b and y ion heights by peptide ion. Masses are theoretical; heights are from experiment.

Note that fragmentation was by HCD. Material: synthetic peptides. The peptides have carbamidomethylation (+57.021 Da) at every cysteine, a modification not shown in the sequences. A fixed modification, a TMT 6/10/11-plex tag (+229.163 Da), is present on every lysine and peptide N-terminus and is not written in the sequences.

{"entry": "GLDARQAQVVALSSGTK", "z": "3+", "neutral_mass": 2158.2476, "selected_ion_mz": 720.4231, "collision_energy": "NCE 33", "data": [[287.1917, 11.0, "b1"], [371.7241, 20.0, "b5 2+"], [376.2757, 53.0, "y1"], [400.2757, 11.0, "b2"], [471.2719, 11.0, "b7 2+"], [477.3234, 14.0, "y2"], [515.3027, 100.0, "b3"], [534.3448, 37.0, "y3"], [535.3012, 58.0, "b8 2+"], [584.8354, 47.0, "b9 2+"], [586.3398, 16.0, "b4"], [621.3769, 52.0, "y4"], [634.3696, 64.0, "b10 2+"], [669.8882, 62.0, "b11 2+"], [708.4089, 86.0, "y5"], [709.4142, 23.0, "y12 2+"], [726.4302, 30.0, "b12 2+"], [742.4409, 4.0, "b5"], [769.9462, 13.0, "b13 2+"], [787.4648, 5.0, "y13 2+"], [813.4623, 6.0, "b14 2+"], [821.4930, 39.0, "y6"], [822.9833, 62.0, "y14 2+"], [841.9730, 5.0, "b15 2+"], [870.4995, 4.0, "b6"], [892.5301, 48.0, "y7"], [941.5366, 7.0, "b7"], [991.5985, 20.0, "y8"], [1069.5952, 7.0, "b8"], [1090.6670, 6.0, "y9"], [1168.6636, 9.0, "b9"], [1218.7255, 6.0, "y10"], [1267.7321, 10.0, "b10"], [1338.7692, 10.0, "b11"], [1451.8531, 6.0, "b12"]]}

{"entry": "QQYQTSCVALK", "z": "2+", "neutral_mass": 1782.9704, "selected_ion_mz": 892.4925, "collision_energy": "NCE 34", "data": [[358.2288, 79.0, "b1"], [376.2757, 100.0, "y1"], [486.2874, 67.0, "b2"], [489.3598, 49.0, "y2"], [560.3969, 52.0, "y3"], [649.3507, 34.0, "b3"], [659.4653, 16.0, "y4"], [777.4092, 38.0, "b4"], [819.4960, 16.0, "y5"], [878.4570, 21.0, "b5"], [906.5280, 24.0, "y6"], [965.4890, 10.0, "b6"], [1007.5757, 25.0, "y7"], [1125.5197, 14.0, "b7"], [1135.6343, 14.0, "y8"], [1224.5880, 14.0, "b8"], [1295.6251, 15.0, "b9"], [1298.6976, 12.0, "y9"], [1408.7092, 10.0, "b10"], [1426.7562, 8.0, "y10"]]}

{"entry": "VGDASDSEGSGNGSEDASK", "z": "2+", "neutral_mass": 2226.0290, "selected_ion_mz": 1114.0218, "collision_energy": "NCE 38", "data": [[329.2386, 29.0, "b1"], [376.2757, 35.0, "y1"], [386.2601, 11.0, "b2"], [463.3078, 27.0, "y2"], [501.2870, 100.0, "b3"], [534.3448, 56.0, "y3"], [572.3242, 14.0, "b4"], [649.3718, 16.0, "y4"], [659.3562, 8.0, "b5"], [774.3831, 54.0, "b6"], [778.4144, 5.0, "y5"], [861.4152, 10.0, "b7"], [865.4465, 5.0, "y6"], [922.4679, 11.0, "y7"], [990.4578, 15.0, "b8"], [1036.5109, 4.0, "y8"], [1047.4792, 8.0, "b9"], [1093.5323, 10.0, "y9"], [1134.5112, 4.0, "b10"], [1180.5643, 5.0, "y10"], [1191.5327, 3.0, "b11"], [1237.5858, 10.0, "y11"], [1305.5756, 4.0, "b12"], [1362.5970, 2.0, "b13"], [1366.6284, 3.0, "y12"], [1453.6604, 9.0, "y13"], [1693.6986, 5.0, "b16"], [1726.7565, 2.0, "y16"]]}

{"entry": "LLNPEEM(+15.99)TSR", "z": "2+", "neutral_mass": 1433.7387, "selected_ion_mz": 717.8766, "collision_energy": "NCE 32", "data": [[175.1190, 29.0, "y1"], [262.1510, 19.0, "y2"], [343.2543, 84.0, "b1"], [363.1987, 10.0, "y3"], [433.1896, 1.0, "y7 2+"], [456.3383, 54.0, "b2"], [510.2341, 8.0, "y4"], [570.3813, 100.0, "b3"], [639.2767, 10.0, "y5"], [667.4340, 3.0, "b4"], [768.3193, 1.0, "y6"], [796.4766, 42.0, "b5"], [865.3720, 20.0, "y7"], [925.5192, 42.0, "b6"], [979.4149, 11.0, "y8"], [1072.5546, 4.0, "b7"], [1092.4990, 18.0, "y9"], [1173.6023, 2.0, "b8"], [1260.6343, 4.0, "b9"]]}

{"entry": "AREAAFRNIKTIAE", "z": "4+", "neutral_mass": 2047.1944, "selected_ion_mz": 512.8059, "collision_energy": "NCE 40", "data": [[148.0604, 100.0, "y1"], [219.0975, 80.4, "y2"], [229.1579, 64.3, "b2 2+"], [293.6791, 26.8, "b3 2+"], [301.2073, 16.1, "b1"], [329.1977, 8.9, "b4 2+"], [344.5364, 30.3, "b7 3+"], [364.7163, 17.9, "b5 2+"], [382.5508, 12.5, "b8 3+"], [438.2505, 21.4, "b6 2+"], [509.3107, 7.1, "y7 2+"], [516.3010, 10.7, "b7 2+"], [539.3314, 8.9, "b10 3+"], [573.0140, 30.3, "b11 3+"], [583.3387, 19.6, "y13 3+"], [586.3510, 7.1, "b3"], [587.3613, 19.6, "y8 2+"], [610.7087, 7.1, "b12 3+"], [629.8645, 16.1, "b9 2+"], [660.8955, 12.5, "y9 2+"], [696.4141, 21.4, "y10 2+"], [731.9326, 30.3, "y11 2+"], [790.4872, 12.5, "y5"], [796.4539, 19.6, "y12 2+"]]}

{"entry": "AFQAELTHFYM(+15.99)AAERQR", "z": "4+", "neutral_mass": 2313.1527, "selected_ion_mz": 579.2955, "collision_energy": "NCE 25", "data": [[442.2120, 66.7, "y10 3+"], [475.8946, 33.3, "y11 3+"], [513.5893, 33.3, "y12 3+"], [564.3060, 66.7, "b8 2+"], [576.3343, 33.3, "b3"], [594.2849, 66.7, "y9 2+"], [647.3714, 33.3, "b4"], [662.8144, 100.0, "y10 2+"], [713.3383, 100.0, "y11 2+"], [769.8802, 33.3, "y12 2+"], [776.4140, 100.0, "b5"]]}

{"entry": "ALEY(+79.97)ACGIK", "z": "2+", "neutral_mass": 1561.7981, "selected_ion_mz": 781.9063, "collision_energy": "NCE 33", "data": [[301.2073, 76.0, "b1"], [376.2757, 100.0, "y1"], [414.2914, 49.0, "b2"], [489.3598, 14.0, "y2"], [543.3340, 39.0, "b3"], [546.3813, 29.0, "y3"], [706.4119, 27.0, "y4"], [777.4490, 24.0, "y5"], [786.3636, 20.0, "b4"], [857.4008, 15.0, "b5"], [1017.4314, 12.0, "b6"], [1020.4787, 26.0, "y6"], [1074.4529, 11.0, "b7"], [1149.5212, 14.0, "y7"], [1187.5370, 27.0, "b8"], [1262.6053, 26.0, "y8"]]}

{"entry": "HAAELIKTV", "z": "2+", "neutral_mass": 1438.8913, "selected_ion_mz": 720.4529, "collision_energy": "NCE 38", "data": [[110.0706, 13.0, "immonium H"], [367.2291, 100.0, "b1"], [376.2186, 4.0, "b5 2+"], [438.2662, 68.0, "b2"], [509.3033, 40.0, "b3"], [576.3918, 60.0, "y3"], [611.3896, 60.0, "b7 2+"], [638.3459, 72.0, "b4"], [661.9135, 25.0, "b8 2+"], [689.4759, 33.0, "y4"], [751.4300, 68.0, "b5"], [802.5599, 34.0, "y5"], [864.5141, 43.0, "b6"], [931.6025, 23.0, "y6"], [1002.6396, 50.0, "y7"], [1073.6768, 67.0, "y8"]]}

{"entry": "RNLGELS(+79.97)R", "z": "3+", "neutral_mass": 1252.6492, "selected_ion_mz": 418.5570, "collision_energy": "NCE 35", "data": [[175.1190, 51.0, "y1"], [193.6393, 42.0, "b1 2+"], [250.6608, 54.0, "b2 2+"], [307.2028, 7.0, "b3 2+"], [335.7135, 23.0, "b4 2+"], [400.2348, 100.0, "b5 2+"], [456.7769, 18.0, "b6 2+"], [799.4623, 4.0, "b5"]]}

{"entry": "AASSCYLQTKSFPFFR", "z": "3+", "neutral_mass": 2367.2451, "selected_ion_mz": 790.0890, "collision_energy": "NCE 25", "data": [[175.1190, 100.0, "y1"], [301.2073, 33.3, "b1"], [566.3085, 33.3, "y4"], [706.3391, 33.3, "b5"], [784.9290, 33.3, "b10 2+"]]}

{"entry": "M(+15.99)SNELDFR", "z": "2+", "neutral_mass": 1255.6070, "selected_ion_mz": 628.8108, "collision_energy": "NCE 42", "data": [[175.1190, 18.0, "y1"], [322.1874, 100.0, "y2"], [377.2056, 1.0, "b1"], [437.2143, 1.0, "y3"], [550.2984, 2.0, "y4"], [707.3232, 1.0, "b4"], [793.3839, 4.0, "y6"], [880.4159, 3.0, "y7"]]}

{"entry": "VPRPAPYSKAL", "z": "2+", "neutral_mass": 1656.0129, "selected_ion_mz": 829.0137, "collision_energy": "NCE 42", "data": [[329.2386, 100.0, "b1"], [426.2914, 3.0, "b2"], [454.2762, 4.0, "y6 2+"], [560.3969, 9.0, "y3"], [582.3925, 18.0, "b3"], [647.4290, 14.0, "y4"], [664.8980, 7.0, "y10 2+"], [727.9478, 8.0, "b9 2+"], [763.4664, 3.0, "b10 2+"], [810.4922, 4.0, "y5"], [907.5450, 30.0, "y6"], [978.5822, 4.0, "y7"], [1010.5984, 3.0, "b7"], [1075.6349, 19.0, "y8"], [1097.6305, 4.0, "b8"], [1328.7888, 6.0, "y10"]]}

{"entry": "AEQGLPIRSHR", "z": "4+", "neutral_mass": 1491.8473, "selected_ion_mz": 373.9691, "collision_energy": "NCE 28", "data": [[175.1190, 11.0, "y1"], [255.8208, 11.0, "y6 3+"], [278.1591, 1.0, "y4 2+"], [301.2073, 8.0, "b1"], [334.7012, 3.0, "y5 2+"], [383.2275, 100.0, "y6 2+"], [399.2099, 1.0, "y3"], [430.2499, 12.0, "b2"], [439.7696, 4.0, "y7 2+"], [468.2803, 26.0, "y8 2+"], [532.3096, 2.0, "y9 2+"], [558.3085, 3.0, "b3"], [591.3456, 4.0, "b9 2+"], [615.3300, 25.0, "b4"]]}